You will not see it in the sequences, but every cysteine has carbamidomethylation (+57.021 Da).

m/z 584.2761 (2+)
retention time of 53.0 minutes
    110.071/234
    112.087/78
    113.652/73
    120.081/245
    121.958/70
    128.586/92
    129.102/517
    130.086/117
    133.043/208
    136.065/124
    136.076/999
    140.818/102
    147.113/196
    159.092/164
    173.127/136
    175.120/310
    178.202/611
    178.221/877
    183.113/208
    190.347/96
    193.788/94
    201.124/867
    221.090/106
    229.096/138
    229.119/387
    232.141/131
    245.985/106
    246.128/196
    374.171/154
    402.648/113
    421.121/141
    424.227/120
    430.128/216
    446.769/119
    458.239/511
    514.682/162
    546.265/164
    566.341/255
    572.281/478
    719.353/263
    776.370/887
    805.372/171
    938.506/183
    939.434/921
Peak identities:
imm(R-17) 112.087
imm(F) 120.081
imm(Y) 136.076
y1 175.120
a2 201.124
b2 229.119
y2 232.141
b3-18 374.171
y4 458.239
y5 572.281
y6 719.353
y7 776.370
y8 939.434
What it could be:
- EVYGFNPEGR: very high, 99%
Modified residues: none; Monoisotopic mass: 1166.5356 Da; Mass error: +1.7 ppm; Bonds covered: 7 of 9; Precursor neutral mass: 1166.538 Da

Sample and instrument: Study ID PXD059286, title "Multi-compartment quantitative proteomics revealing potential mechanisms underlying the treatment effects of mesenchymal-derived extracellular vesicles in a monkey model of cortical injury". The sample comes from Macaca mulatta. Sample conditions: material: depleted plasma; health: cortical injury of primary motor cortex; time: 14 days after injury (before second infusion). The digest was prepared with trypsin. MS2 spectra: HCD, acquired on Orbitrap Fusion Lumos.